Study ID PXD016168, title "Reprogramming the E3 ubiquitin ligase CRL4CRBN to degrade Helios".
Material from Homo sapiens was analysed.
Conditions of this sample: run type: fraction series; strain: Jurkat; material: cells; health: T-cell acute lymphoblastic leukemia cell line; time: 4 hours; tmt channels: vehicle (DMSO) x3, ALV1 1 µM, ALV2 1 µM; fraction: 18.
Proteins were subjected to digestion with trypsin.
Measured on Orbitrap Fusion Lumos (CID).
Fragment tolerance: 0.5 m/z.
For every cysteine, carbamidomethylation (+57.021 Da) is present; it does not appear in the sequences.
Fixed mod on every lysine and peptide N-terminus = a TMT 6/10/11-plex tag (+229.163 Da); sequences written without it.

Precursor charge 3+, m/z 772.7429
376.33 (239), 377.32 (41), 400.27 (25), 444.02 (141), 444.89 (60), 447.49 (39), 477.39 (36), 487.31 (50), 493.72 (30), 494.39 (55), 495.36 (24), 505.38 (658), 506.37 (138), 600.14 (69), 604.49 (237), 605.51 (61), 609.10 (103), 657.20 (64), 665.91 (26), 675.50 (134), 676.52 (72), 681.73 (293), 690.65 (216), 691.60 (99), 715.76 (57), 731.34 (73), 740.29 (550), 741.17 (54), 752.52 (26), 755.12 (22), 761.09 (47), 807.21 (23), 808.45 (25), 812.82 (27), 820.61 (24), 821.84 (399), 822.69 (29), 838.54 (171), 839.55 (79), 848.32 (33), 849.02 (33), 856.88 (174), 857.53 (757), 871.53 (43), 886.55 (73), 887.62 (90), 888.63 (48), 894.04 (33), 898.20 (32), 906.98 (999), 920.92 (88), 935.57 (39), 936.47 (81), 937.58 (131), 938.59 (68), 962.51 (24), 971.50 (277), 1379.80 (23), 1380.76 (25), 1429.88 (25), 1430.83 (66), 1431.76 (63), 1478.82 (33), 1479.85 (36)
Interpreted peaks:
m/z 376.33: y(1)+
m/z 505.38: y(2)+
m/z 604.49: y(3)+
m/z 675.50: y(4)+
m/z 838.54: y(5)+
m/z 937.58: y(6)+
m/z 400.27: b(2)+
m/z 609.10: b(9)++
m/z 1379.80: b(10)+
m/z 690.65: b(10)++
m/z 1478.82: b(11)+
m/z 740.29: b(11)++
m/z 821.84: b(12)++
m/z 856.88: b(13)++
m/z 487.31: y(2)-H2O+
m/z 820.61: y(5)-H2O+
m/z 377.32: y(1)+ isotope
m/z 506.37: y(2)+ isotope
m/z 605.51: y(3)+ isotope
m/z 676.52: y(4)+ isotope
m/z 839.55: y(5)+ isotope
m/z 938.59: y(6)+ isotope
m/z 1380.76: b(10)+ isotope
m/z 1479.85: b(11)+ isotope
Best candidate: AVTCGPWNTYVYAVEK (90%)
PTMs: only the fixed ones; Molecular formula: C101[13C]8H164N22[15N]2O29S; Mass error: +1.8 ppm; Share of listed intensity explained: 47%; Bond coverage: 8 of 15; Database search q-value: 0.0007; Organism: Homo sapiens; Measured neutral mass: 2315.207 Da